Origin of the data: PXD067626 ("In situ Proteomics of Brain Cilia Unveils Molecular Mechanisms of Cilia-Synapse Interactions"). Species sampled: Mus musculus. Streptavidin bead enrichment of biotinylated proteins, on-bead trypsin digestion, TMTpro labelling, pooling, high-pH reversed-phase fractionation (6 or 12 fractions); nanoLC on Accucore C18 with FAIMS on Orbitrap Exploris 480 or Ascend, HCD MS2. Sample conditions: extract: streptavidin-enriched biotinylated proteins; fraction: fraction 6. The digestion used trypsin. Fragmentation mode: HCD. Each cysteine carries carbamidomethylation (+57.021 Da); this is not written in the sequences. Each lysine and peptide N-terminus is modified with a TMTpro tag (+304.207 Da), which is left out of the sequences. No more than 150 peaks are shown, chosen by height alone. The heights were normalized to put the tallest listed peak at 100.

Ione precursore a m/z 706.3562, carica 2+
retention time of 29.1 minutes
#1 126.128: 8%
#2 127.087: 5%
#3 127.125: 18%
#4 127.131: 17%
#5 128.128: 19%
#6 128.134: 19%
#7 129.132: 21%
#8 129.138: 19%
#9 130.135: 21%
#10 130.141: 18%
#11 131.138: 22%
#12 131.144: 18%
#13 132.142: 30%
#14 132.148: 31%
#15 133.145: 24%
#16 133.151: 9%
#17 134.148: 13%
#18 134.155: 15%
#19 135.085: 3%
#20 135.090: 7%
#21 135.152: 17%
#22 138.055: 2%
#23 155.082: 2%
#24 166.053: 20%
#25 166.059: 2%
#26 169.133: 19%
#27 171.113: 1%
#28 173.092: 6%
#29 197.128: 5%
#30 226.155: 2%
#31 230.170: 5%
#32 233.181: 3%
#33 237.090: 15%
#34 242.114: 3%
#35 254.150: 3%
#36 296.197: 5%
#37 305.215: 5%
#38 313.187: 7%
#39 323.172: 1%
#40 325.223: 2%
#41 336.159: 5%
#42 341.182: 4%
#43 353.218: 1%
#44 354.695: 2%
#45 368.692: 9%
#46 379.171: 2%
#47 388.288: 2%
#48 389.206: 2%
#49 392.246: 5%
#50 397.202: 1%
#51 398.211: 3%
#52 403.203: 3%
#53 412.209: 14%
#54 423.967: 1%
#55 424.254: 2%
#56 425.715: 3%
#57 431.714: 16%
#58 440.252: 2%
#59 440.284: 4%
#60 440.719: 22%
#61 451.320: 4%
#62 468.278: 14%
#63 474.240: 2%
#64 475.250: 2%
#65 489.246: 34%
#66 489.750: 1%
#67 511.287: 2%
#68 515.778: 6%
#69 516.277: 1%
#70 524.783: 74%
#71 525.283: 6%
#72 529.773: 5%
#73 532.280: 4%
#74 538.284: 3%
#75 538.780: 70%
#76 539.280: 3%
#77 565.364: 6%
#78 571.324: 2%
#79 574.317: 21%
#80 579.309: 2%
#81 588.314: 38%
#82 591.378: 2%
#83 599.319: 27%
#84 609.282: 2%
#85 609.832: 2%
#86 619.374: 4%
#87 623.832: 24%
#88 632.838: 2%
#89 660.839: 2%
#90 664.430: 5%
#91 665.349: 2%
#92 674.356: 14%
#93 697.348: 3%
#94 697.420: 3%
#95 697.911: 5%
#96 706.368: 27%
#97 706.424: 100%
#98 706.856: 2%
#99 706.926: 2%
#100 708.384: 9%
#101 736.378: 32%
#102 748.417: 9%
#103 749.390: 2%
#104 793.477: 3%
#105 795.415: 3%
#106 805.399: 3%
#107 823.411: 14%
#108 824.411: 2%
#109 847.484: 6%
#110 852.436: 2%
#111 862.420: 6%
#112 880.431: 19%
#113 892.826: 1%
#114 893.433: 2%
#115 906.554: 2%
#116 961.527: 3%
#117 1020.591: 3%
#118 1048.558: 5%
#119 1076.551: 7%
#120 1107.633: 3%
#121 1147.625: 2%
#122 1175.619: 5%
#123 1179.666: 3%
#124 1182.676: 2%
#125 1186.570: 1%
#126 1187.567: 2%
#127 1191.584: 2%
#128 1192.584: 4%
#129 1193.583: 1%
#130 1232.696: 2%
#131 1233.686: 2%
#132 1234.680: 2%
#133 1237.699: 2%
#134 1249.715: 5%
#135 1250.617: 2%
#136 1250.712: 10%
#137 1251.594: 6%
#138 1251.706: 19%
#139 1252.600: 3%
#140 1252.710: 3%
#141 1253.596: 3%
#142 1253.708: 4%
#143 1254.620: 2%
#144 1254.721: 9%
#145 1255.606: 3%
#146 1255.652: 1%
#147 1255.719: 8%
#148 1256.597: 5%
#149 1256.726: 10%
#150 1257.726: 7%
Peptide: YMHSGPVVAM[Oxidation]
Match confidence: very strong, 99%
Also possible: none
Cleavages seen: 9 of 9
Cleavage: one end was not made by the enzyme
Stretches of unproven order: none
Identified fragments:
126.128 → reporter ion
127.087 → internal-GP-CO
127.125 → reporter ion
127.131 → reporter ion
128.128 → reporter ion
128.134 → reporter ion
129.132 → reporter ion
129.138 → reporter ion
130.135 → reporter ion
130.141 → reporter ion
131.138 → reporter ion
131.144 → reporter ion
132.142 → reporter ion
132.148 → reporter ion
133.145 → reporter ion
133.151 → reporter ion
134.148 → reporter ion
134.155 → reporter ion
135.152 → reporter ion
155.082 → internal-GP
166.053 → y(1)
169.133 → internal-PV-CO
171.113 → internal-VA
173.092 → y(2)-CH4SO
197.128 → internal-PV
237.090 → y(2)
242.114 → internal-SGP
254.150 → internal-GPV
296.197 → internal-PVV
305.215 → tag ion
336.159 → y(3)
341.182 → internal-SGPV
353.218 → internal-GPVV
379.171 → internal-HSGP
431.714 → b(5)-H2O(2+)
440.284 → a(1)
440.719 → b(5)(2+)
468.278 → b(1)
489.246 → b(6)(2+)
489.750 → b(6)(2+)+i
529.773 → b(7)-H2O(2+)
532.280 → y(5)
538.780 → b(7)(2+)
539.280 → b(7)(2+)+i
571.324 → a(2)
579.309 → b(8)-H2O(2+)
588.314 → b(8)(2+)
599.319 → b(2)
623.832 → b(9)(2+)
674.356 → precursor-CH4SO(2+)
697.348 → precursor-H2O(2+)
708.384 → a(3)
736.378 → b(3)
749.390 → y(8)-CH4SO
795.415 → a(4)
805.399 → b(4)-H2O
823.411 → b(4)
824.411 → b(4)+i
852.436 → a(5)
862.420 → b(5)-H2O
880.431 → b(5)
1048.558 → a(7)
1076.551 → b(7)
1147.625 → a(8)
1175.619 → b(8)